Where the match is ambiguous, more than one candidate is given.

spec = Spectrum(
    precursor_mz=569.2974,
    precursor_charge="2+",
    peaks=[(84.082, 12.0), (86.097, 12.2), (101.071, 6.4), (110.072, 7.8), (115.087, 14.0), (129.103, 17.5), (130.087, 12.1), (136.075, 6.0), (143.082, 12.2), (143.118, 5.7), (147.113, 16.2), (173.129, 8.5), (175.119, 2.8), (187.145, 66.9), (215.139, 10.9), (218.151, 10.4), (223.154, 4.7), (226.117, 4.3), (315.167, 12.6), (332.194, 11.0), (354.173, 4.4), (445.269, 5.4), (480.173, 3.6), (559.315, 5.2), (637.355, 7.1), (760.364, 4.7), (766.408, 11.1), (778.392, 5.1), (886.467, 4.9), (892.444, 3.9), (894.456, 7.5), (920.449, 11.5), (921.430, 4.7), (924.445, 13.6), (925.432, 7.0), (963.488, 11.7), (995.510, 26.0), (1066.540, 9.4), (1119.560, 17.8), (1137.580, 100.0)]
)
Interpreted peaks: 147.113 (y(1)+ +K) | 218.151 (y(2)+ +A) | 332.194 (y(3)+ +N) | 445.269 (y(4)+ +L) | 766.408 (y(7)+ +E(na)LG) | 894.456 (y(8)+ +Q) | 995.510 (y(9)+ +T) | 1066.540 (y(10)+ +A) | 143.082 (b(2)+ +AA) | 920.449 (b(9)+) | 129.103 (y(1)-H2O+) | 130.087 (y(1)-NH3+) | 315.167 (y(3)-NH3+) | 226.117 (b(3)-H2O+) | 354.173 (b(4)-H2O+) | 115.087 (a(2)+) | 84.082 (imm(K-NH3)) | 86.097 (imm(L/I)) | 101.071 (imm(Q))
Likeliest peptide: AATQELGLNAK and a sodium ion in place of a proton (+21.982 Da), position not fixed by the fragments
How sure: probable
Measured neutral mass: 1136.580 Da

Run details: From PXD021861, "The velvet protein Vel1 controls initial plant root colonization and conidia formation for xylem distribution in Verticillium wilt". Taxon: Verticillium dahliae JR2. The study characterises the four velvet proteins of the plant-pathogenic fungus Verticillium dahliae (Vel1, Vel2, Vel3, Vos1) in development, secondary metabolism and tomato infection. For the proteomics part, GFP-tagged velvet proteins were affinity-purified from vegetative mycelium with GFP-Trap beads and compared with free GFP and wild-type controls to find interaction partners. Sample conditions: strain: JR2; material: mycelium; medium: potato dextrose medium; time: 72 h growth; extract: GFP-Trap affinity pull-down. Proteins were subjected to digestion with trypsin. Instrument of acquisition: Q Exactive HF. The peak lists were processed by MaxQuant, which moves fragments of known charge to their 1+ m/z.